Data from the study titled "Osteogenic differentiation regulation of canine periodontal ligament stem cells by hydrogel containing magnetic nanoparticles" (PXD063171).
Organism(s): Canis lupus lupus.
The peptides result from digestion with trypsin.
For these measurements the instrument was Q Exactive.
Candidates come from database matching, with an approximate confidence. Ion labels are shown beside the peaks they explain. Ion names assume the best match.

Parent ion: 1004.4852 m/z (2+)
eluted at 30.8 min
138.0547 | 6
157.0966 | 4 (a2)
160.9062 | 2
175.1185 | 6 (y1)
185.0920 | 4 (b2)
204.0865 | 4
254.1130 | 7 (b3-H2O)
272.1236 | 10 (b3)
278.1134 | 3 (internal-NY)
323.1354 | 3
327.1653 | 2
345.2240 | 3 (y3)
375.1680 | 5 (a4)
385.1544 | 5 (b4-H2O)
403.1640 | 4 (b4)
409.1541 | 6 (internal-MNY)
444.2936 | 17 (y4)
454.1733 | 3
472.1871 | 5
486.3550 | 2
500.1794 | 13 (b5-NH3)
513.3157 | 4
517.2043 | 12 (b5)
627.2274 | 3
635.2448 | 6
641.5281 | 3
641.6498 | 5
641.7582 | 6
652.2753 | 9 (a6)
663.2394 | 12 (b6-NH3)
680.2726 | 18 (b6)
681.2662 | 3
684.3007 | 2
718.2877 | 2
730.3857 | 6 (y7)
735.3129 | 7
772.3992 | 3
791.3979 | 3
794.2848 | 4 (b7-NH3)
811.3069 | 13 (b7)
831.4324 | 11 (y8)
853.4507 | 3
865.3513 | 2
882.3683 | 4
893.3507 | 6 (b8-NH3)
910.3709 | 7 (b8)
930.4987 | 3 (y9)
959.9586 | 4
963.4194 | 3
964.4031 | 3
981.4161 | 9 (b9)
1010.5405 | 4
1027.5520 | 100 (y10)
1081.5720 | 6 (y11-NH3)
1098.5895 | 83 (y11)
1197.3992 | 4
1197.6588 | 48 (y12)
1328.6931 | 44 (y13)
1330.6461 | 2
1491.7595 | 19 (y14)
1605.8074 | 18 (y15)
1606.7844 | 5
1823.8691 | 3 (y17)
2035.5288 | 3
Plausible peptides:
1. PSSMNYMVAPVTGNDVGIR (prob. 0.99)
PTMs: none
Error: +0.2 ppm
Order not fixed by the main ion series: P1-S2, G13-D15, G17-I18